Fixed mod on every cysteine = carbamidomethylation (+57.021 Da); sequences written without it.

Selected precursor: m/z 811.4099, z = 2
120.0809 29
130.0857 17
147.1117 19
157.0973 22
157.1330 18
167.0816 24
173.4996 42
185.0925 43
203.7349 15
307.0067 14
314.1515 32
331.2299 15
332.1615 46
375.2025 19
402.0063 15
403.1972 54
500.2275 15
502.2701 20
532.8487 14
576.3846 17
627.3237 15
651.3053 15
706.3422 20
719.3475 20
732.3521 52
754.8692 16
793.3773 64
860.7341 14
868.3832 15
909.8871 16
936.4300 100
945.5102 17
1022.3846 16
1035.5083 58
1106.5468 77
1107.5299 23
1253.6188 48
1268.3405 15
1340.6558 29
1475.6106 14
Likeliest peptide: IAPSFAVE[Methyl]SMEDALK 90%
Calculated mass: 1620.8069 Da; Explained intensity: 68%; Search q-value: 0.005; Protein match: Carbamoyl-phosphate synthase [ammonia], mitochondrial (Cps1, Q8C196); Residues: 561-575; Precursor neutral mass: 1620.805 Da
Peak assignments: 120.08 = imm(F), 130.09 = y1-NH3, 147.11 = y1, 157.10 = internal PS-CO, 157.13 = a2, 167.08 = internal PS-H2O, 185.09 = internal PS, 314.15 = internal PSF-H2O, 331.23 = y3, 332.16 = internal PSF, 403.20 = internal APSF, 502.27 = internal PSFAV, 706.34 = y6, 719.35 = y13++, 754.87 = y14++, 793.38 = y7, 936.43 = y8, 1035.51 = y9, 1106.55 = y10, 1253.62 = y11, 1340.66 = y12

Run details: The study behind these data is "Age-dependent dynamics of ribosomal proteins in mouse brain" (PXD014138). The sample was prepared from Mus musculus. enzyme=trypsin. The peptides were measured on Orbitrap Fusion.